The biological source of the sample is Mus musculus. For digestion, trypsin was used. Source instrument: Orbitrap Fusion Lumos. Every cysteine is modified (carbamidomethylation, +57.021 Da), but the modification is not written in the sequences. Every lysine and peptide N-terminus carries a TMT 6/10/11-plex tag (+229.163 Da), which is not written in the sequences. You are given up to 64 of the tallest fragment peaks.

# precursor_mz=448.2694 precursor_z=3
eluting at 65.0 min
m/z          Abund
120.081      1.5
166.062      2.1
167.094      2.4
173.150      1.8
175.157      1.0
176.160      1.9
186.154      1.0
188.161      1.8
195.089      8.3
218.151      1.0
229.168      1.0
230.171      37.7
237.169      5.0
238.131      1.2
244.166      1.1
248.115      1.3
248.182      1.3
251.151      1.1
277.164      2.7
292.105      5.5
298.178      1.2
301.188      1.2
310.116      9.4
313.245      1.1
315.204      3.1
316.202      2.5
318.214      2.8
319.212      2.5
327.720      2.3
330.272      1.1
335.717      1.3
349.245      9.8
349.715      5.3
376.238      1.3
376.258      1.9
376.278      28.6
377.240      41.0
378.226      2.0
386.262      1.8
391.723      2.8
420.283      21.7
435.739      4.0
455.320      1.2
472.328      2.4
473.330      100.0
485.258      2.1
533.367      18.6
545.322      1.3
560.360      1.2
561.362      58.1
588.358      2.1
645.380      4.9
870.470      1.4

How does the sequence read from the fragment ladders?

The precursor has m/z 448.2694 and charge 3+, which gives a neutral mass of 1341.786 Da.

y-ion series, C-terminus onward, starting at 19.018 (water plus a proton):
y1 376.278: +357.260 = K(+229.16)
y2 473.330: +97.052 = P
y3 588.358: +115.028 = D
y4 645.380: +57.022 = G
Difference between MH+ and the last y ion: 697.41 = a gap, left open

Starting from a proton (1.007), the b series reads from the N-terminus:
b1 377.240: +376.233 = F with the terminal +229.16
b3 561.362: +184.122 = a gap consistent with A + L/I
b? 870.470: +309.108 = a gap, left open
Between the last b ion and the whole peptide (MH+ - H2O): 454.31 = a gap consistent with K(+229.16) + P

b 561.362 plus y 645.380 differs from the neutral mass plus two protons by 137.06 = H

These singly charged ions give only part of the sequence: F(184.122 Da)HGDPK.

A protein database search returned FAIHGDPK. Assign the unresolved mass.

AI accounts for the 184.122 gap (calc. 184.121).
Peptide mass: 1341.781 Da (calculated).

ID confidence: near certain, 99%
Peak identities: imm(F) 120.081 | int(HG-CO) 167.094 | int(HG) 195.089 | tag ion 230.171 | y2^2+ 237.169 | int(IH) 251.151 | int(HGD) 310.116 | a1 349.245 | b4^2+ 349.715 | y1 376.278 | b1 377.240 | b5^2+ 378.226 | y5^2+ 391.723 | a2 420.283 | b6^2+ 435.739 | y2-H2O 455.320 | y2 473.330 | a3 533.367 | b3 561.362 | y3 588.358 | y4 645.380 | b6 870.470